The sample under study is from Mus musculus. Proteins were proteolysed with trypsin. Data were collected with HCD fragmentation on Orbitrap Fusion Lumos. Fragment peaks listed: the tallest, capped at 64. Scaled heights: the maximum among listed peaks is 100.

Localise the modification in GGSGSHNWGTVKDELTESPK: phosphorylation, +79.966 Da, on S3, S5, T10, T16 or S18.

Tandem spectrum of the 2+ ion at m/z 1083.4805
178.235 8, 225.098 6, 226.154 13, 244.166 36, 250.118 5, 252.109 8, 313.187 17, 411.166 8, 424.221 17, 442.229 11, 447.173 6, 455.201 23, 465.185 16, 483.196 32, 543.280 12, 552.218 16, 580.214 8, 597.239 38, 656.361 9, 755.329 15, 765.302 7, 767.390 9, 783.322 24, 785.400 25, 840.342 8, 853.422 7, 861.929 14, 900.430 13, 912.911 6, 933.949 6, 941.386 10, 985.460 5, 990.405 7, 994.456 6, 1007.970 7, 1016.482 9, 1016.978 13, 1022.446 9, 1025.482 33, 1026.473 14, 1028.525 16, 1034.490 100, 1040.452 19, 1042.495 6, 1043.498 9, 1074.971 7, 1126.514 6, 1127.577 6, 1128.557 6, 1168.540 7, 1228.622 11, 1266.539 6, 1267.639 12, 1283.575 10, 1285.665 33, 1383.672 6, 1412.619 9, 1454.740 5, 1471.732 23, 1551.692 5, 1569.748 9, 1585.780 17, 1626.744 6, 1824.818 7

Ion evidence (y3 at 411.166 and b16 at 1626.744) fits S18, not T16. b10 at 941.386, b11 at 1040.452 and b13 at 1283.575 will fit S18 but will not fit T10. Compatible with b6 at 483.196, b7 at 597.239 and b8 at 783.322: S18. Not compatible: S5. It sits on S18: GGSGSHNWGTVKDELTES(ph)PK.

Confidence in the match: very high
Matched peaks: int SH at 225.098 | y2-H2O at 226.154 | y2 at 244.166 | int HN at 252.109 | y3-H3PO4 at 313.187 | y3 at 411.166 | y4-H3PO4 at 442.229 | a6 at 455.201 | b6-H2O at 465.185 | b6 at 483.196 | y5-H3PO4 at 543.280 | b7-NH3 at 580.214 | b7 at 597.239 | y6-H3PO4 at 656.361 | a8 at 755.329 | b8-H2O at 765.302 | b8 at 783.322 | y7-H3PO4 at 785.400 | b9 at 840.342 | y15-H3PO4 2+ at 861.929 | y8-H3PO4 at 900.430 | b18-H3PO4 2+ at 912.911 | y17-H3PO4 2+ at 933.949 | b10 at 941.386 | b11-H2O at 1022.446 | y18 2+ at 1026.473 | y9-H3PO4 at 1028.525 | prec-H3PO4 2+ at 1034.490 | b11 at 1040.452 | prec-NH3 2+ at 1074.971 | y9 at 1126.514 | y10-H3PO4 at 1127.577 | b12 at 1168.540 | y11-H3PO4 at 1228.622 | b13-NH3 at 1266.539 | b13 at 1283.575 | y12-H3PO4 at 1285.665 | b14 at 1412.619 | y13-H3PO4 at 1471.732 | y13-H2O at 1551.692 | y13 at 1569.748 | y14-H3PO4 at 1585.780 | b16 at 1626.744 | b18-H3PO4 at 1824.818